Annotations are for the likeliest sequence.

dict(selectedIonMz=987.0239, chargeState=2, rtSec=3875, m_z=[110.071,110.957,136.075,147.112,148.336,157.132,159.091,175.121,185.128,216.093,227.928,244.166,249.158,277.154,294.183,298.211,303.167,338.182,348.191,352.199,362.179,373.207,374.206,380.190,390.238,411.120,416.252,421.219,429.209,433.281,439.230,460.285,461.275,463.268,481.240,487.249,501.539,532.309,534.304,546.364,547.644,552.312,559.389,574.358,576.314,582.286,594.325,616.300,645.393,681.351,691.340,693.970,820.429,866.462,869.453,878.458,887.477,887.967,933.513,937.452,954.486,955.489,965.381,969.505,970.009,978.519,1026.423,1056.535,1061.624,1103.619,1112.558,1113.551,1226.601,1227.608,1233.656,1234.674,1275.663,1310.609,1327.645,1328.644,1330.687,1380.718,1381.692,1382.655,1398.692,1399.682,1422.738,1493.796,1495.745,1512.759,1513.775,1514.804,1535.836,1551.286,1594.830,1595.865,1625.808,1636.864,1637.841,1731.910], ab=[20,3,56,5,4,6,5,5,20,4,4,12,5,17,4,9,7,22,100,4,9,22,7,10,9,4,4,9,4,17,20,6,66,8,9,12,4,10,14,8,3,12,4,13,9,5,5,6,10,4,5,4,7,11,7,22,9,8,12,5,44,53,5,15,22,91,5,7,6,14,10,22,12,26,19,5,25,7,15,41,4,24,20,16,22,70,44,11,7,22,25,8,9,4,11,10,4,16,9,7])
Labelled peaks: b3 = 348.19, b4 = 461.28, immonium Y = 136.08, y8 iso1 = 955.49, y8 = 954.49, y12 iso1 = 1328.64, y11 iso1 = 1227.61, y3 = 373.21, y13 = 1398.69, b2 = 185.13, a4 = 433.28, y12 = 1327.65, b5 = 574.36, y4 = 487.25, y11 = 1226.60, y10 = 1112.56, b6 = 645.39, LYL internal = 390.24, LIA internal = 298.21, a5 = 546.36, y12-NH3 = 1310.61, a2 = 157.13, y8-NH3 = 937.45, PELQN internal = 582.29, y1 = 147.11
Candidate sequences:
* ALYLIATNGTPELQNPEK selected as M+1 (likely, 75%)
* ALYLIATN[Deamidated]GTPELQNPEK (long shot, 15%)

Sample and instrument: Sample from Homo sapiens. For digestion, trypsin was used. Spectra were acquired by HCD fragmentation.